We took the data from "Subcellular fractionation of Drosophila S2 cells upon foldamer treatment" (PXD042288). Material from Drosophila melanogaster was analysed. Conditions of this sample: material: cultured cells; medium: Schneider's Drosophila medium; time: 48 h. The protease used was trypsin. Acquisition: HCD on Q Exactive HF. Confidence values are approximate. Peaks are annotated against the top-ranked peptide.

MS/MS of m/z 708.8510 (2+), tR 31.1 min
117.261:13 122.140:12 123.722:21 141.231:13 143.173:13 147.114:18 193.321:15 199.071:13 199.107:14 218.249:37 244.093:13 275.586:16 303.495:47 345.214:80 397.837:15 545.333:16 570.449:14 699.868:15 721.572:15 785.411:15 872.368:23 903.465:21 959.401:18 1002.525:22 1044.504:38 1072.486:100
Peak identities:
y1 147.11
y3 345.21
y5 545.33
b2 244.09
b7 872.37
b8 959.40
b9 1072.49
internal PT 199.11
Peptide call: NELEDRDSLPTK
Assignment confidence: strong
Mods: none
Calculated mass: 1415.6892 Da
Mass error: -1.3 ppm
Backbone bonds with an ion: 5 of 11
Protein: LD45860p (REG, Q9V3P3)
Residues: 68-79
Taxon: Drosophila melanogaster
Residues the ladder does not order: N1-E2, L3-D7, P10-T11